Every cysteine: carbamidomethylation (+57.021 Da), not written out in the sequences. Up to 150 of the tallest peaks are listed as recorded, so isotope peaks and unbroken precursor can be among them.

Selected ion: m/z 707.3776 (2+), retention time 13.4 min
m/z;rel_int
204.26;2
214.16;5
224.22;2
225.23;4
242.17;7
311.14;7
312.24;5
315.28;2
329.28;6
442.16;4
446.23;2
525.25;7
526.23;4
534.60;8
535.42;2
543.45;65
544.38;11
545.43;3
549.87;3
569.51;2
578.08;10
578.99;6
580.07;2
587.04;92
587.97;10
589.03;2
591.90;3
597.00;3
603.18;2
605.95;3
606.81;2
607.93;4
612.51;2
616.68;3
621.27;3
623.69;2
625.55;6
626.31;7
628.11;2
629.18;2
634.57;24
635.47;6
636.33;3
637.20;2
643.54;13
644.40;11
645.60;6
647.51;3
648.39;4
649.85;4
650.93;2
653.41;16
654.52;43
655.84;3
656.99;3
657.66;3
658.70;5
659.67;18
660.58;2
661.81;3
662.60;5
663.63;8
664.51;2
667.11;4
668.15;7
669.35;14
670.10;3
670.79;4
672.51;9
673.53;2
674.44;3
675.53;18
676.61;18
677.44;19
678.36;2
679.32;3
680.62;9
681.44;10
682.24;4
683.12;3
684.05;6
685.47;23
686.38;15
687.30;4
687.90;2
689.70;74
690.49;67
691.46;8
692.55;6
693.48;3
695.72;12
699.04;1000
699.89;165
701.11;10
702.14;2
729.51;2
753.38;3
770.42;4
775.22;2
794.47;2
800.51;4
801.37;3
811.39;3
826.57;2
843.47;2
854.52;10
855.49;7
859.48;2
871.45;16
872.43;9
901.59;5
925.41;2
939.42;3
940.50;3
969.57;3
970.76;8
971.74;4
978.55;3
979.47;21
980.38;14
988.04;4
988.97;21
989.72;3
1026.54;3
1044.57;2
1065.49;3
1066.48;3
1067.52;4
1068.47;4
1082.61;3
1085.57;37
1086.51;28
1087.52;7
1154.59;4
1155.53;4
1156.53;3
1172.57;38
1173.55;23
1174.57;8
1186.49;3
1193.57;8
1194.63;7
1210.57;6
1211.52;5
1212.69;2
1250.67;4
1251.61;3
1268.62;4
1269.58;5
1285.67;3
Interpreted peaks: 1085.57 -> y11; 1172.57 -> y12 +S; 587.04 -> y12++; 1086.51 -> y11 iso1; 1173.55 -> y12 iso1
ID: QISPSTRTPGGQGK, probability 99%
Modified residues: none | Molecular formula: C58H100N20O21 | Theoretical neutral mass: 1412.7372 Da | Bonds covered: 2 of 13 | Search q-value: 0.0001 | Observed mass: 1412.741 Da

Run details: Sample conditions: run type: standard; material: synthetic tryptic peptide pool. Instrument = Orbitrap Fusion ETD; fragmentation = CID. Low-resolution MS/MS; allow 0.5 m/z on fragment masses. No biological sample was used; the peptides were synthesised.